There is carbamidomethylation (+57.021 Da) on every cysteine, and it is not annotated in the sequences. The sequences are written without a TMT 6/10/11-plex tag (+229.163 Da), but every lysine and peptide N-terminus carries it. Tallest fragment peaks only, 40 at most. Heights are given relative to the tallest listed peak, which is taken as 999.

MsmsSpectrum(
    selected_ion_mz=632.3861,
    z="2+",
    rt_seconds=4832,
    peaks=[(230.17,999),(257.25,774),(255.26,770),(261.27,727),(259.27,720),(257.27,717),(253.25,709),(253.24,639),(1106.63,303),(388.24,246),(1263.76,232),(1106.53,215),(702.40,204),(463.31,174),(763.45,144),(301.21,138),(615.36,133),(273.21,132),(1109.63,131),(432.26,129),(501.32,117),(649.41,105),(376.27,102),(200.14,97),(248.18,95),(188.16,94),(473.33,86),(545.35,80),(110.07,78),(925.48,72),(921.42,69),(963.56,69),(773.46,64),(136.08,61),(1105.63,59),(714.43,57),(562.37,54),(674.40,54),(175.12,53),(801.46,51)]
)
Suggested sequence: ASINSVSK [99%]
Calculated monoisotopic mass: 1262.7600 Da; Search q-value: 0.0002; Species: Mytilus galloprovincialis; Precursor neutral mass: 1262.758 Da; Order not shown by the fragments: none
Fragment matches: {"230.17": "intact tag", "273.21": "a1", "301.21": "b1", "376.27": "y1", "388.24": "b2", "463.31": "y2", "473.33": "a3", "501.32": "b3", "545.35": "y3-NH3", "562.37": "y3", "615.36": "b4", "649.41": "y4", "674.40": "a5", "702.40": "b5", "763.45": "y5", "773.46": "a6", "801.46": "b6", "963.56": "y7", "1263.76": "precursor"}

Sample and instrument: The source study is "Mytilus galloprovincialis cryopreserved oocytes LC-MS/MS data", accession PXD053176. Sample source (organism): Mytilus galloprovincialis. Experimental condition: material: oocytes; multiplexed conditions: seawater control, DMSO 1.5 M, ethylene glycol 1.5 M, each cryoprotectant with flash freezing or monitored slow freezing; fraction: 5. Enzyme: trypsin. The spectra were recorded on LTQ Orbitrap Elite.